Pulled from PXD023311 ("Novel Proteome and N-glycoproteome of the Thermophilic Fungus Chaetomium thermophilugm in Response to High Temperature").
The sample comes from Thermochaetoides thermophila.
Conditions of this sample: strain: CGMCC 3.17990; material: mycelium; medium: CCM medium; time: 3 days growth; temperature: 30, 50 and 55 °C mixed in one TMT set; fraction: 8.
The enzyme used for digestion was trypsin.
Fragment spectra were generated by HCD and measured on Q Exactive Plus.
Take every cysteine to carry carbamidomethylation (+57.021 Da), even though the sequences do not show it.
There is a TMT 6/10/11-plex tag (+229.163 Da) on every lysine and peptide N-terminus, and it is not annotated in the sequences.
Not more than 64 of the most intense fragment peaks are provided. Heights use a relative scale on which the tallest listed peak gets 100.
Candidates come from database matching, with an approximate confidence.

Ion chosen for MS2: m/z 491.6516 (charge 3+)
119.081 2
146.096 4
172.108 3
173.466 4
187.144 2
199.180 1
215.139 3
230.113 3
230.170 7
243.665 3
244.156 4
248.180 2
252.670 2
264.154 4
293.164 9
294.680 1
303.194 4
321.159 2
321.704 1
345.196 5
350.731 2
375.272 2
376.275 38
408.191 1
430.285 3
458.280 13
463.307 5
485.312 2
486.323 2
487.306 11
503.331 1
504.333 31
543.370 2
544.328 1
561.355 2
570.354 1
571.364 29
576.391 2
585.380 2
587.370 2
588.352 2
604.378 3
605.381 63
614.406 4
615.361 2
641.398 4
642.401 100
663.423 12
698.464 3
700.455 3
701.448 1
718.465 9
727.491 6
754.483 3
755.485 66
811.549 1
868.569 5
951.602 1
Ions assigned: 376.275 -> y1, 504.333 -> y2, 252.670 -> y2(2+), 605.381 -> y3, 303.194 -> y3(2+), 718.465 -> y4, 345.196 -> b1, 458.280 -> b2, 571.364 -> b3, 642.401 -> b4, 755.485 -> b5, 868.569 -> b6, 486.323 -> y2-H2O, 487.306 -> y2-NH3, 244.156 -> y2-NH3(2+), 587.370 -> y3-H2O, 588.352 -> y3-NH3, 294.680 -> y3-NH3(2+), 700.455 -> y4-H2O, 350.731 -> y4-H2O(2+), 951.602 -> b7-H2O, 430.285 -> a2, 543.370 -> a3, 614.406 -> a4, 727.491 -> a5, 187.144 -> int(IT-CO), 215.139 -> int(IT), 230.113 -> int(TQ), 230.170 -> tag ion
Top hit: DILALITQK 99%
Modifications: only the fixed ones; Molecular formula: C62[13C]8H123N13[15N]2O18; Theoretical neutral mass: 1471.9380 Da; Mass error: -3.4 ppm; Protein: AB hydrolase-1 domain-containing protein (CTHT_0000460, G0RXU9); Residues: 107-115; Observed mass: 1471.933 Da; Stretches of unproven order: none